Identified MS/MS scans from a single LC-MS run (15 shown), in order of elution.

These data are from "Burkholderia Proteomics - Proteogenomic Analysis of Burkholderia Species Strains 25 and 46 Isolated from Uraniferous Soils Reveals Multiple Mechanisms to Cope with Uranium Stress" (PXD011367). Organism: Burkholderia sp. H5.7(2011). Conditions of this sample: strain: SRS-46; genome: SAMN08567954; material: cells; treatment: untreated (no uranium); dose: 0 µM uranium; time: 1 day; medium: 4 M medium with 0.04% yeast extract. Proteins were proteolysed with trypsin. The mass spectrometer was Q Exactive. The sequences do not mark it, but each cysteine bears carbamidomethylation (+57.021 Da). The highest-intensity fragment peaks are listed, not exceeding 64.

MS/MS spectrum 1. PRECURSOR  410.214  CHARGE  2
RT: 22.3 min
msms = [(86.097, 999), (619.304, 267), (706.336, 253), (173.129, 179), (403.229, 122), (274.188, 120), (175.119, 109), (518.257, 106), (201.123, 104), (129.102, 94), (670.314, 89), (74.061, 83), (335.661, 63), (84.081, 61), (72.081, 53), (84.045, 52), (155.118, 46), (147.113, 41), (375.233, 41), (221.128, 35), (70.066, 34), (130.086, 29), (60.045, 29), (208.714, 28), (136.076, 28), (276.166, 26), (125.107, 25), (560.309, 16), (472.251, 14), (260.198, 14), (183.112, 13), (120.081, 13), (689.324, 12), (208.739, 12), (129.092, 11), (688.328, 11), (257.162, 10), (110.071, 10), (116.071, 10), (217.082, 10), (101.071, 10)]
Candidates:
- LSTDEVR [confident]
Ions assigned: 86.097 [immonium L/I]; 619.304 [y5]; 706.336 [y6]; 173.129 [a2]; 403.229 [y3]; 274.188 [y2]; 175.119 [y1]; 518.257 [y4]; 201.123 [b2]; 74.061 [immonium T]; 72.081 [immonium V]; 84.045 [immonium E-H2O]; 60.045 [immonium S]; 183.112 [b2-H2O]; 688.328 [y6-H2O]; 257.162 [y2-NH3]; 217.082 [int TD]

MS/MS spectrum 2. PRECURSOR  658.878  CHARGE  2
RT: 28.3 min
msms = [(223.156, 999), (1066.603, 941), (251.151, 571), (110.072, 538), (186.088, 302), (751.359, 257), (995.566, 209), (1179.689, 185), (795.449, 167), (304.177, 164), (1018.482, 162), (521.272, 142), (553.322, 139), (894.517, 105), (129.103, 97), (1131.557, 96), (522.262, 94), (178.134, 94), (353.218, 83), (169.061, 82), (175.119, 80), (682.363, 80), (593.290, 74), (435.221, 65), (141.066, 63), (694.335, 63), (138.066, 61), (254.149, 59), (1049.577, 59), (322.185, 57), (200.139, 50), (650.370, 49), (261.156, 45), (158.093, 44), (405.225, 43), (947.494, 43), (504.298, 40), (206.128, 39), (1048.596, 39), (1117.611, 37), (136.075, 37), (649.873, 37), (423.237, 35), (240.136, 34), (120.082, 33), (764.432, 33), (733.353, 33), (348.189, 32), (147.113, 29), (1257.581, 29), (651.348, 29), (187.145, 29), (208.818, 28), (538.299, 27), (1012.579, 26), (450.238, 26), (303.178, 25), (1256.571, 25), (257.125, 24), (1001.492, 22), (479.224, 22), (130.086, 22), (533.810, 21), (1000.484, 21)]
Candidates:
- HIATVIEHIQR [confident]
Ions assigned: 223.156 [a2]; 1066.603 [y9]; 251.151 [b2]; 110.072 [immonium H]; 995.566 [y8]; 1179.689 [y10]; 795.449 [y6]; 304.177 [b3-H2O]; 553.322 [y4]; 894.517 [y7]; 175.119 [y1]; 682.363 [y5]; 1049.577 [y9-NH3]; 322.185 [b3]; 650.370 [precursor-H2O^2+ 13C]; 158.093 [y1-NH3]; 405.225 [b4-H2O]; 504.298 [b5-H2O]; 1048.596 [y9-H2O]; 649.873 [precursor-H2O^2+]; 423.237 [b4]; 764.432 [b7]; 303.178 [y2]; 533.810 [y9^2+]

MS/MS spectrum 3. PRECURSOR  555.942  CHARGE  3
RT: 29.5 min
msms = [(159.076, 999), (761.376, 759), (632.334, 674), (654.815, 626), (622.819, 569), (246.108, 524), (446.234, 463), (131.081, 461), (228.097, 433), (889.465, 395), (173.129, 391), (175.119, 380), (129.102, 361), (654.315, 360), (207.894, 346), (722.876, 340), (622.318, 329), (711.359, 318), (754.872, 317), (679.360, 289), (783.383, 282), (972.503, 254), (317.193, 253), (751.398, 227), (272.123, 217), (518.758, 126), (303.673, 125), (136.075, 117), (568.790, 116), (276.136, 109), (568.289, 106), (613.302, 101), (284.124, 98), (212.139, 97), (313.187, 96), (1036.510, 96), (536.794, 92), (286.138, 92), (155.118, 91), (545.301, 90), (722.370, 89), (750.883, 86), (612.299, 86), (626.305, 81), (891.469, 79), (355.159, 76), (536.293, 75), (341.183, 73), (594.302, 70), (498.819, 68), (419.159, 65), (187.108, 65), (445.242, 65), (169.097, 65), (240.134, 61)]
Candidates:
- TGSLGDVM(ox)KESVEAAR [confident]
Ions assigned: 159.076 [b2]; 761.376 [y7]; 632.334 [y6]; 246.108 [b3]; 446.234 [y4]; 131.081 [a2]; 228.097 [b3-H2O]; 889.465 [y8]; 175.119 [y1]; 654.315 [y12^2+]; 622.318 [y12-CH4SO^2+]; 972.503 [y9-CH4SO]; 317.193 [y3]; 272.123 [int GDV]; 518.758 [y9^2+]; 568.790 [y10^2+ 13C]; 276.136 [int M(ox)K]; 568.289 [y10^2+]; 1036.510 [y9]; 536.794 [y10-CH4SO^2+ 13C]; 286.138 [int LGD]; 545.301 [y5]; 612.299 [b7-H2O]; 536.293 [y10-CH4SO^2+]; 341.183 [b4-H2O]; 419.159 [int GDVM(ox)]; 187.108 [int SV]; 445.242 [y8^2+]; 169.097 [int SV-H2O]

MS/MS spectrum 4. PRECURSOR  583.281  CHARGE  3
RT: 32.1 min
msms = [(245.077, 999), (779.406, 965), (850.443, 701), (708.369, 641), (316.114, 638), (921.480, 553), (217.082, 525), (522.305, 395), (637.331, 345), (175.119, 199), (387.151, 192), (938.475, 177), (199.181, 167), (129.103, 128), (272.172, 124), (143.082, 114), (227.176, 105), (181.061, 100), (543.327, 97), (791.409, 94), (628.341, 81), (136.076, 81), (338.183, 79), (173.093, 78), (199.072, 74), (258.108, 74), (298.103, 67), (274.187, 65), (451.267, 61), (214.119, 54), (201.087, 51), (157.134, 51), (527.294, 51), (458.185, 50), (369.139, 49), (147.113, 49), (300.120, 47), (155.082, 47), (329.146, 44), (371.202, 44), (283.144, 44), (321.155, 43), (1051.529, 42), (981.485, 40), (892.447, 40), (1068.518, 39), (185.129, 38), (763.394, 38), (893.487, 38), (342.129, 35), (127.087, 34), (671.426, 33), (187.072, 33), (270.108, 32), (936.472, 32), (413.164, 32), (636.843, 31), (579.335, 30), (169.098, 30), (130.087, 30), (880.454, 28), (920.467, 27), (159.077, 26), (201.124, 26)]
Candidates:
- AEGAM(ox)DAGNMLKPALSR [probable]
- AEGAMDAGNM(ox)LKPALSR [unlikely]
These differ only in where the modification sits.
Ions assigned, taking the likeliest candidate: 175.119 [y1]; 543.327 [y5]; 173.093 [a2]; 258.108 [b3]; 201.087 [b2]; 329.146 [b4]; 671.426 [y6]; 636.843 [y12^2+]; 579.335 [y11^2+]
Further peaks fit a co-eluting peptide: ILFYTGVSHK (2+), giving 147.113 [y1]; 227.176 [b2]; 371.202 [y3]; 527.294 [y5]; 628.341 [y6]; 791.409 [y7]; 938.475 [y8]

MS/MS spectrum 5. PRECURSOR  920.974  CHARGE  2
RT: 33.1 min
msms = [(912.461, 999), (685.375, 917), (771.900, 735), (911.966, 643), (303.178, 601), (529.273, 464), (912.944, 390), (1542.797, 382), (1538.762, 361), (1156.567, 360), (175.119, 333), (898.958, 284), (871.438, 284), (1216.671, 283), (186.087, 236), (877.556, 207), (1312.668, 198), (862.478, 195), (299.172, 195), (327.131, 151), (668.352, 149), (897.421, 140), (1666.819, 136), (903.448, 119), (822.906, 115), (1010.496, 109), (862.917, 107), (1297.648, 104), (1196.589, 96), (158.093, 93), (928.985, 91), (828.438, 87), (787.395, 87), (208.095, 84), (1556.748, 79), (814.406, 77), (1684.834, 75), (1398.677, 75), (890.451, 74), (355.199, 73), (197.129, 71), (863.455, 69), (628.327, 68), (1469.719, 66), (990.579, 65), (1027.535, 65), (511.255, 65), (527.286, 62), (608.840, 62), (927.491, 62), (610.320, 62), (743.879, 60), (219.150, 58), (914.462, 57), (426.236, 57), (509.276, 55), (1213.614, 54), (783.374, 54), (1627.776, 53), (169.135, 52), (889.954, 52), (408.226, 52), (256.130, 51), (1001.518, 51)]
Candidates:
- VPASATTWLNDRPEQR [confident]
Ions assigned: 912.461 [precursor-NH3^2+]; 685.375 [y5]; 911.966 [precursor-H2O^2+]; 303.178 [y2]; 529.273 [y4]; 1538.762 [b14]; 1156.567 [b11]; 175.119 [y1]; 871.438 [y15^2+]; 1312.668 [b12]; 668.352 [y5-NH3]; 897.421 [y7-NH3]; 1666.819 [b15]; 822.906 [y14^2+]; 1010.496 [y8-NH3]; 862.917 [y15-NH3^2+]; 1297.648 [y10-NH3]; 1196.589 [y9-NH3]; 158.093 [y1-NH3]; 787.395 [y13^2+]; 1556.748 [y13-NH3]; 814.406 [b8]; 1398.677 [y11-NH3]; 355.199 [b4]; 197.129 [b2]; 628.327 [b7]; 1469.719 [y12-NH3]; 1027.535 [y8]; 511.255 [y4-H2O]; 527.286 [b6]; 927.491 [b9]; 610.320 [b7-H2O]; 743.879 [y12^2+]; 914.462 [y7]; 426.236 [b5]; 509.276 [b6-H2O]; 1213.614 [y9]; 783.374 [y6-NH3]; 1627.776 [y14-NH3]; 169.135 [a2]; 408.226 [b5-H2O]; 256.130 [int PAS]
Further peaks fit a co-eluting peptide: NAIPNDPEKPFVTSGVR (2+), giving 186.087 [b2]; 299.172 [b3]; 862.478 [y8]; 990.579 [y9]; 1216.671 [y11]; 1542.797 [y14]

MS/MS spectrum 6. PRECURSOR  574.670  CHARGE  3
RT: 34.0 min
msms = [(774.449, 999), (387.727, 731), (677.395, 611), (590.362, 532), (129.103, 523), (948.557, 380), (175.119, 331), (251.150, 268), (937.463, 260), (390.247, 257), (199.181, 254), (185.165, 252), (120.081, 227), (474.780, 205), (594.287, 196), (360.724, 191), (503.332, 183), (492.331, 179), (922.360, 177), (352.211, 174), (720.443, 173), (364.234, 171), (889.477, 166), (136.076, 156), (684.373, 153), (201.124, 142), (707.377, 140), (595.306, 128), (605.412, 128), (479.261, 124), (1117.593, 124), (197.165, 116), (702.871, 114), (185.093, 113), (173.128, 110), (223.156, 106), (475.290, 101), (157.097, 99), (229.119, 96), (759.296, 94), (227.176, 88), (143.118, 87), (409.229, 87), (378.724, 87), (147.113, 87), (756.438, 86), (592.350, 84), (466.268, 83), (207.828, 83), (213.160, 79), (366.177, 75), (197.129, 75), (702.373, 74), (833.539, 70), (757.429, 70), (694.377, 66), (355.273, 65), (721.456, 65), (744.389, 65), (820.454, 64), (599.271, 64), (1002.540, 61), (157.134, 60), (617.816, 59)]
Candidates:
- KIIHIDIDPSSISKR [confident]
Ions assigned: 774.449 [y7]; 387.727 [y7^2+]; 677.395 [y6]; 590.362 [y5]; 948.557 [b8]; 175.119 [y1]; 251.150 [int IH]; 390.247 [y3]; 199.181 [int II-CO]; 474.780 [b8^2+]; 360.724 [b6^2+]; 503.332 [y4]; 492.331 [b4]; 352.211 [b6-NH3^2+]; 720.443 [b6]; 364.234 [int IIH]; 889.477 [y8]; 684.373 [y12^2+]; 201.124 [int SI]; 605.412 [b5]; 479.261 [int IHID]; 1117.593 [y10]; 185.093 [int PS]; 173.128 [int SI-CO]; 223.156 [int IH-CO]; 157.097 [int PS-CO]; 229.119 [int ID]; 227.176 [int II]; 378.724 [y7-H2O^2+]; 756.438 [y7-H2O]; 466.268 [b8-NH3^2+]; 366.177 [int HID]; 757.429 [y7-NH3]; 355.273 [b3]

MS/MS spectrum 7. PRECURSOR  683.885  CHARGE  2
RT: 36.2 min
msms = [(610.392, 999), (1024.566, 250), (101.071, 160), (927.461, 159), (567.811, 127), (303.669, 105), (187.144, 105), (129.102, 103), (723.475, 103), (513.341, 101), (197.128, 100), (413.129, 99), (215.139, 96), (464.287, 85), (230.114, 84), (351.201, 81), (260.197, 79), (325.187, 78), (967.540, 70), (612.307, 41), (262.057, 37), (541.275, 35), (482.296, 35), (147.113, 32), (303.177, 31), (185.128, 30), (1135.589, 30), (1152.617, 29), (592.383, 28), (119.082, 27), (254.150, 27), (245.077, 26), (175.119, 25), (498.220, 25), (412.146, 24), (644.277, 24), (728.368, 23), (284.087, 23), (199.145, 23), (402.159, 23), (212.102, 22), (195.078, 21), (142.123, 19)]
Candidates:
- LTQGDELPPGVLK [confident]
Ions assigned: 610.392 [y6]; 1024.566 [y10]; 101.071 [immonium Q]; 567.811 [y11-H2O^2+]; 187.144 [a2]; 129.102 [y1-H2O]; 723.475 [y7]; 513.341 [y5]; 197.128 [b2-H2O]; 215.139 [b2]; 464.287 [int PPGVL]; 230.114 [int TQ]; 351.201 [int PPGV]; 260.197 [y2]; 325.187 [b3-H2O]; 967.540 [y9]; 147.113 [y1]; 1135.589 [y11-NH3]; 1152.617 [y11]; 254.150 [int PGV]; 245.077 [int DE]; 498.220 [b5-NH3]; 402.159 [int TQGD]; 212.102 [int TQ-H2O]

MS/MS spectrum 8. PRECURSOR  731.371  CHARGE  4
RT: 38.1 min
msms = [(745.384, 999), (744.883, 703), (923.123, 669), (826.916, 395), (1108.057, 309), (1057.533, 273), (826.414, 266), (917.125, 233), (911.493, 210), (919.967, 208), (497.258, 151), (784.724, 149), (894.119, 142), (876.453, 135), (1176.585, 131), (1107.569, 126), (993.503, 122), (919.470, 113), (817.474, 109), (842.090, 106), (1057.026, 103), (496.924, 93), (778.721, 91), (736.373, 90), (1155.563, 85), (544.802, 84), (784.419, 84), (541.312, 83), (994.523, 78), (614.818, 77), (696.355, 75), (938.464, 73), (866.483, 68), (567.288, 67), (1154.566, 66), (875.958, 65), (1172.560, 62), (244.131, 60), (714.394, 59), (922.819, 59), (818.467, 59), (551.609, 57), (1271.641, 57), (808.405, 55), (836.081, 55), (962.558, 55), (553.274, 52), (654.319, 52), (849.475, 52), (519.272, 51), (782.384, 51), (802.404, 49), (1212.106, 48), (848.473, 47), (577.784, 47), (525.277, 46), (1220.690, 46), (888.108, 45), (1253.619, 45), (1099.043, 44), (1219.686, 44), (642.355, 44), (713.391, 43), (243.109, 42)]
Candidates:
- GVSGVTAHTGAFSVYPSTDRDGKISAWR [probable]
Ions assigned: 745.384 [y13^2+ 13C]; 744.883 [y13^2+]; 826.916 [y14^2+ 13C]; 826.414 [y14^2+]; 919.967 [y16^2+ 13C]; 497.258 [y13^3+ 13C]; 876.453 [y15^2+ 13C]; 1107.569 [y20^2+]; 919.470 [y16^2+]; 817.474 [y7]; 1057.026 [y19^2+]; 496.924 [y13^3+]; 736.373 [y13-NH3^2+]; 1155.563 [b13-H2O 13C]; 544.802 [y9^2+]; 696.355 [y12^2+]; 938.464 [b11]; 1154.566 [b13-H2O]; 875.958 [y15^2+]; 1172.560 [b13]; 244.131 [b3]; 1271.641 [b14]; 519.272 [y4]; 577.784 [b13-H2O^2+]; 1253.619 [b14-H2O]; 1099.043 [y20-NH3^2+]

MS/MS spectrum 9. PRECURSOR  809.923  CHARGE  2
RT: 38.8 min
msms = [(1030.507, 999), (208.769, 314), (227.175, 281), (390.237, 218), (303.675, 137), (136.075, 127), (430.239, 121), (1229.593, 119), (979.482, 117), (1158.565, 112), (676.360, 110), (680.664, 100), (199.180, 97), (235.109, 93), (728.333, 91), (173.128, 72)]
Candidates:
- LLYAQPNFQNPTGR [probable]
Ions assigned: 1030.507 [y9]; 227.175 [b2]; 390.237 [b3]; 136.075 [immonium Y]; 430.239 [y4]; 1229.593 [y11]; 1158.565 [y10]; 199.180 [a2]; 235.109 [int YA]

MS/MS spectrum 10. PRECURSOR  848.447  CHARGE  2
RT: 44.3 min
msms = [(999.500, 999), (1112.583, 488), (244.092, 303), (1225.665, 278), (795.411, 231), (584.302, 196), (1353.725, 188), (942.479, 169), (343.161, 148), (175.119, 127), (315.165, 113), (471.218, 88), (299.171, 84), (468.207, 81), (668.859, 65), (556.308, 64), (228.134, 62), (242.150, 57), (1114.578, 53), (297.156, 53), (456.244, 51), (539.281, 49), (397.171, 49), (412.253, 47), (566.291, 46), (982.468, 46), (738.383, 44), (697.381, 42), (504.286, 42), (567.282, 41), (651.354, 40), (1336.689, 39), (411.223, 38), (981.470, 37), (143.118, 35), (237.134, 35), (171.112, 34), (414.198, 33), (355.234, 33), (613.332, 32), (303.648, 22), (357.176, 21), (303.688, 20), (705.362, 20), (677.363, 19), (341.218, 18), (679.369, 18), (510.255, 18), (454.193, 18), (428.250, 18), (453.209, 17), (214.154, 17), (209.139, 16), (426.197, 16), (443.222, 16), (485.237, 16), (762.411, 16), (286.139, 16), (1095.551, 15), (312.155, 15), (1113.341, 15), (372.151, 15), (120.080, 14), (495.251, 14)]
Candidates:
- GDAVQLIGFGSFGSGKR [confident]
Ions assigned: 999.500 [y10]; 1112.583 [y11]; 244.092 [b3]; 1225.665 [y12]; 795.411 [y8]; 584.302 [b6]; 1353.725 [y13]; 942.479 [y9]; 343.161 [b4]; 175.119 [y1]; 315.165 [a4]; 471.218 [b5]; 299.171 [int AVQ]; 668.859 [y13-NH3^2+]; 556.308 [a6]; 228.134 [int VQ]; 242.150 [int QL]; 412.253 [int AVQL]; 566.291 [b6-H2O]; 982.468 [y10-NH3]; 738.383 [y7]; 697.381 [b7]; 504.286 [y5]; 567.282 [b6-NH3]; 651.354 [y6]; 1336.689 [y13-NH3]; 143.118 [int AV-CO]; 171.112 [int AV]; 414.198 [int DAVQ]; 355.234 [int QLI]; 613.332 [y12^2+]; 677.363 [y13^2+]; 341.218 [int VQL]; 679.369 [b7-H2O]; 454.193 [b5-NH3]; 453.209 [b5-H2O]; 214.154 [int QL-CO]; 443.222 [a5]; 762.411 [y15^2+]; 286.139 [int DAV]; 1095.551 [y11-NH3]; 120.080 [immonium F]

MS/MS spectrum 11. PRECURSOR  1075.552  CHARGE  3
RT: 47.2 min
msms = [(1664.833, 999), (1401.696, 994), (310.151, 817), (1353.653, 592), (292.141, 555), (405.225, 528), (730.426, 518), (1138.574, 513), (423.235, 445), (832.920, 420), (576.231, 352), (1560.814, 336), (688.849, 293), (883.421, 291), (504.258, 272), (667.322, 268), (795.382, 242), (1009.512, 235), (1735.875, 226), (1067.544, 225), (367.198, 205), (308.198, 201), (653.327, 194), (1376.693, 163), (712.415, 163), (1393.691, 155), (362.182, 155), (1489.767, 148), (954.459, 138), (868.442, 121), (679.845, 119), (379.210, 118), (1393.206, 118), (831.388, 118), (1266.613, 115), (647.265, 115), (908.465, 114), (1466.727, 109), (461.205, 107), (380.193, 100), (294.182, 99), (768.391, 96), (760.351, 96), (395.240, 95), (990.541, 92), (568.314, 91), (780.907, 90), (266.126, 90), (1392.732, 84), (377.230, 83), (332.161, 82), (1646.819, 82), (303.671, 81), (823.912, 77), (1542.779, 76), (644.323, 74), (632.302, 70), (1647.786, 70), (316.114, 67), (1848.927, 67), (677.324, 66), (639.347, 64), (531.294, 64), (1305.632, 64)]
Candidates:
- AHTLPPLPYAEDALAPTISQETIQYHYGK [confident]
Ions assigned: 1664.833 [y14]; 1401.696 [y25^2+]; 310.151 [b3]; 1353.653 [y11]; 292.141 [b3-H2O]; 405.225 [b4-H2O]; 730.426 [b7]; 423.235 [b4]; 832.920 [y14^2+]; 576.231 [int PYAED]; 1560.814 [b15]; 688.849 [b13^2+]; 504.258 [y4]; 667.322 [y5]; 795.382 [y6]; 1009.512 [y8]; 1735.875 [y15]; 367.198 [y3]; 308.198 [int LPP]; 653.327 [b12^2+]; 1376.693 [b13]; 712.415 [b7-H2O]; 1489.767 [b14]; 868.442 [y15^2+]; 679.845 [b13-H2O^2+]; 1393.206 [y25-NH3^2+]; 1266.613 [y10]; 647.265 [int PYAEDA]; 908.465 [y7]; 1466.727 [y12]; 461.205 [int PYAE]; 395.240 [a4]; 990.541 [b9]; 568.314 [int PPLPY]; 780.907 [b15^2+]; 332.161 [int PYA]; 1646.819 [y14-H2O]; 823.912 [y14-H2O^2+]; 644.323 [b12-H2O^2+]; 1647.786 [y14-NH3]; 316.114 [int AED]; 677.324 [y11^2+]; 639.347 [int PPLPYA]; 531.294 [b10^2+]

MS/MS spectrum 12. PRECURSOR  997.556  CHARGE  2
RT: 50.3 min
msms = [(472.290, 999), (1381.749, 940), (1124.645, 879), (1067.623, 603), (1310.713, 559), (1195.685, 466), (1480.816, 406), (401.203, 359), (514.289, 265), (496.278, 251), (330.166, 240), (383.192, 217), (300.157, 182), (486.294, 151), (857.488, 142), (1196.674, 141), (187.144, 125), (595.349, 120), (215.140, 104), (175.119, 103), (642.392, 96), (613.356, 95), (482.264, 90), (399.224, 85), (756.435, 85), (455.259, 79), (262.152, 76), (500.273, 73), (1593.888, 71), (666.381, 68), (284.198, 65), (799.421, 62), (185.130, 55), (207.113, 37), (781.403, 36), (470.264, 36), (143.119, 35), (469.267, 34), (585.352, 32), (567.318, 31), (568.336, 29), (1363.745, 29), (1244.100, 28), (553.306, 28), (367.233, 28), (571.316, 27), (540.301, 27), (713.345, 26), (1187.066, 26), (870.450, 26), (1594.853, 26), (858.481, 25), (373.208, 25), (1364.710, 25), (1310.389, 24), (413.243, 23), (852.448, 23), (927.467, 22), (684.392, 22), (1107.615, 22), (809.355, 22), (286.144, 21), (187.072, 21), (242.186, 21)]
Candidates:
- TLDALVADAGPITNGIPLSR [confident]
Ions assigned: 472.290 [y4]; 1381.749 [y14]; 1124.645 [y11]; 1067.623 [y10]; 1310.713 [y13]; 1195.685 [y12]; 1480.816 [y15]; 401.203 [b4]; 514.289 [b5]; 496.278 [b5-H2O]; 330.166 [b3]; 383.192 [b4-H2O]; 300.157 [int LDA]; 486.294 [a5]; 857.488 [y8]; 187.144 [a2]; 595.349 [b6-H2O]; 215.140 [b2]; 175.119 [y1]; 642.392 [y6]; 613.356 [b6]; 399.224 [int DALV]; 756.435 [y7]; 455.259 [y4-NH3]; 262.152 [y2]; 1593.888 [y16]; 666.381 [b7-H2O]; 284.198 [int ALV]; 799.421 [b8]; 185.130 [int AL]; 781.403 [b8-H2O]; 1363.745 [y14-H2O]; 870.450 [b9]; 373.208 [a4]; 1364.710 [y14-NH3]; 413.243 [int LDAL]; 852.448 [b9-H2O]; 684.392 [b7]; 1107.615 [y11-NH3]; 187.072 [int DA]

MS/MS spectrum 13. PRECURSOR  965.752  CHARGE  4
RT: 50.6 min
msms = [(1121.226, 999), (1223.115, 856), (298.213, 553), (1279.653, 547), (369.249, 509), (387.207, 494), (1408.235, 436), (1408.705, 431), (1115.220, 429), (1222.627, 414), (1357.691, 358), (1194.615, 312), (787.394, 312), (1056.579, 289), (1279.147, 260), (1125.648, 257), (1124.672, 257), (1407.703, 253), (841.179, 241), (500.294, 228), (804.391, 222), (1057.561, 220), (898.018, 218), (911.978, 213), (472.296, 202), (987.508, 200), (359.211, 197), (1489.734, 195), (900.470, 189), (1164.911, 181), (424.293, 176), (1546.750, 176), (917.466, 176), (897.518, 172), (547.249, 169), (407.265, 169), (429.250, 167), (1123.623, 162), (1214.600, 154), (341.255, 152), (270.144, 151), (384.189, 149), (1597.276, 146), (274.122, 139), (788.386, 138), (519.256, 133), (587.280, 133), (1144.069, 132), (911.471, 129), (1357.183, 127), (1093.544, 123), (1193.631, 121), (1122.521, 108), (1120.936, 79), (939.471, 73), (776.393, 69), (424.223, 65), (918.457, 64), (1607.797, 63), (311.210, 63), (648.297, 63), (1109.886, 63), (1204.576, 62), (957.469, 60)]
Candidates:
- ILAAMPATNYTGVIGTTTFDSKGDLQHGVISLYNYK [probable]
Ions assigned: 298.213 [b3]; 1279.653 [y23^2+ 13C]; 369.249 [b4]; 387.207 [int LAAM]; 1222.627 [y22^2+]; 1357.691 [y25^2+ 13C]; 787.394 [y6]; 1056.579 [y9]; 1279.147 [y23^2+]; 1407.703 [y26^2+]; 500.294 [b5]; 911.978 [y16^2+ 13C]; 472.296 [a5]; 987.508 [b29^3+]; 900.470 [y7]; 547.249 [int PATNY]; 341.255 [a4]; 270.144 [int PAT]; 384.189 [int PATN]; 274.122 [int AAM]; 587.280 [y4]; 911.471 [y16^2+]; 1357.183 [y25^2+]; 1193.631 [y10]; 424.223 [y3]; 648.297 [int PATNYT]; 1204.576 [b24-H2O^2+]

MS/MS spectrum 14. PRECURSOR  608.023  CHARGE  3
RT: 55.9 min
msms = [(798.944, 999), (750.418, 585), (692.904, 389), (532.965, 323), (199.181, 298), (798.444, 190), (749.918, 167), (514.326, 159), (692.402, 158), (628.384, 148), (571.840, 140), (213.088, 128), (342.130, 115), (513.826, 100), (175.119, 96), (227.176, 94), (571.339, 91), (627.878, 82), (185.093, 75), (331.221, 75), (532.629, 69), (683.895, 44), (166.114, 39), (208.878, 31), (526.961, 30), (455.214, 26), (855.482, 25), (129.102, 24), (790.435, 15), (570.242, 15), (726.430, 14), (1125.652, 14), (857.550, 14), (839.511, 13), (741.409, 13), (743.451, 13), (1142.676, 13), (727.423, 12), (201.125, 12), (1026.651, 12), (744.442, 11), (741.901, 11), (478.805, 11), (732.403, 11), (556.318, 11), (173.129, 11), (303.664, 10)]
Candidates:
- LLPDEIDAVLAVIERR [confident]
Ions assigned: 199.181 [a2]; 798.444 [y14^2+]; 749.918 [y13^2+]; 692.402 [y12^2+]; 342.130 [int PDE]; 513.826 [y9^2+]; 175.119 [y1]; 227.176 [b2]; 571.339 [y10^2+]; 627.878 [y11^2+]; 331.221 [y2]; 532.629 [y14^3+]; 683.895 [y12-NH3^2+]; 166.114 [y2^2+]; 455.214 [int LPDE]; 570.242 [int PDEID]; 726.430 [y6-NH3]; 839.511 [y7-NH3]; 741.409 [y13-NH3^2+]; 743.451 [y6]; 1026.651 [y9]; 556.318 [y4-NH3]

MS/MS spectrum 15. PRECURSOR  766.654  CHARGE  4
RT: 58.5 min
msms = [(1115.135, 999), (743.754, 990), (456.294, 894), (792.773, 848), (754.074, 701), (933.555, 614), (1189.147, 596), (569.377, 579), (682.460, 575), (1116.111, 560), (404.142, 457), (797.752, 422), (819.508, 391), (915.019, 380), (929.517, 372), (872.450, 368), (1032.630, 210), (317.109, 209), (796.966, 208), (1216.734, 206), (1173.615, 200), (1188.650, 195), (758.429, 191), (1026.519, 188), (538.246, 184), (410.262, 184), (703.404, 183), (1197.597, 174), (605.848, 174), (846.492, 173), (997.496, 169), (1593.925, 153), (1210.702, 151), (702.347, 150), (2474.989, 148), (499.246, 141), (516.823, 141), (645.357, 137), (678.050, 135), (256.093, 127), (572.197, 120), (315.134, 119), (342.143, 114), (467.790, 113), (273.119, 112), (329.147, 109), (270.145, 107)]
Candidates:
- GQSSNDVFPTAMHVAAAYAIVNHLLPALR [probable]
Ions assigned: 1115.135 [y21^2+]; 743.754 [y21^3+]; 456.294 [y4]; 792.773 [y22^3+]; 933.555 [y8]; 569.377 [y5]; 682.460 [y6]; 404.142 [int SSND]; 819.508 [y7]; 915.019 [y17^2+]; 1032.630 [y9]; 317.109 [int SND]; 796.966 [y15^2+]; 1216.734 [y11]; 1188.650 [y22^2+]; 538.246 [int PTAMH]; 410.262 [y7^2+]; 846.492 [y16^2+]; 516.823 [y9^2+]; 256.093 [b3-NH3]; 572.197 [b6-NH3]; 342.143 [b4-H2O]; 273.119 [b3]; 329.147 [int NDV]; 270.145 [int PTA]